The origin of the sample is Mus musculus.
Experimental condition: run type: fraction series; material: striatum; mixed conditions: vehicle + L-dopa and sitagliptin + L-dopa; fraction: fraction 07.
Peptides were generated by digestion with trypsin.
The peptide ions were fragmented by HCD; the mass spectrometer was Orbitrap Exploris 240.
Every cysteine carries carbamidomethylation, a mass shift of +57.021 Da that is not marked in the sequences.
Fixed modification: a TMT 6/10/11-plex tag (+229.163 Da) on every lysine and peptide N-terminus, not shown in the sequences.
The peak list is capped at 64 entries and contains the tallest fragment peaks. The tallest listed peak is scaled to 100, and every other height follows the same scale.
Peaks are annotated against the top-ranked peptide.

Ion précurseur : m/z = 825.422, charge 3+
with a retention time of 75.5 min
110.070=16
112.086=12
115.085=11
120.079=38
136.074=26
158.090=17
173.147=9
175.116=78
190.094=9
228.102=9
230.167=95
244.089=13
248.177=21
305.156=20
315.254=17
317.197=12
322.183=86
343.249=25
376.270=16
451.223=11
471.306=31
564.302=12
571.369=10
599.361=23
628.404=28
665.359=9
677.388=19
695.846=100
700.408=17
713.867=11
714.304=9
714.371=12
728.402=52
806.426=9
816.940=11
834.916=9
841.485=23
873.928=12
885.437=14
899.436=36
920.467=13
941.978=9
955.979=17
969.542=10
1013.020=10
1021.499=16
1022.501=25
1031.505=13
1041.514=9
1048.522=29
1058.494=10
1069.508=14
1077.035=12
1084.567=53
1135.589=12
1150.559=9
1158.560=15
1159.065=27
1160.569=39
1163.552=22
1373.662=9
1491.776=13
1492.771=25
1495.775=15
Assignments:
m/z 175.116: y1 +R
m/z 322.183: y2 +F
m/z 451.223: y3 +E
m/z 564.302: y4 +L
m/z 677.388: y5 +L
m/z 806.426: y6 +E
m/z 920.467: y7 +N
m/z 1048.522: y8 +Q
m/z 1163.552: y9 +D
m/z 695.846: y11^2+ +AR
m/z 873.928: y14^2+ +LQD
m/z 343.249: b1 +L
m/z 471.306: b2 +Q
m/z 599.361: b3 +Q
m/z 728.402: b4 +E
m/z 841.485: b5 +L
m/z 969.542: b6 +Q
m/z 1084.567: b7 +D
m/z 713.867: b10^2+ +ARD
m/z 834.916: b12^2+ +QN
m/z 899.436: b13^2+ +E
m/z 955.979: b14^2+ +L
m/z 1077.035: b16^2+ +LE
m/z 158.090: y1-NH3
m/z 305.156: y2-NH3
m/z 1031.505: y8-NH3
m/z 1373.662: y11-NH3
m/z 315.254: a1
m/z 571.369: a3
m/z 700.408: a4
m/z 244.089: internal QD
m/z 112.086: imm. R-NH3
m/z 120.079: imm. F
m/z 230.167: intact tag
m/z 714.371: b10^2+ isotope
Putative IDs:
- LQQELQDARDQNELLEFR	0.99
Monoisotopic mass: 2473.2764 Da
Intensity explained: 68%
Protein: Janus kinase and microtubule interacting protein 2 (Jakmip2, D3YXK0)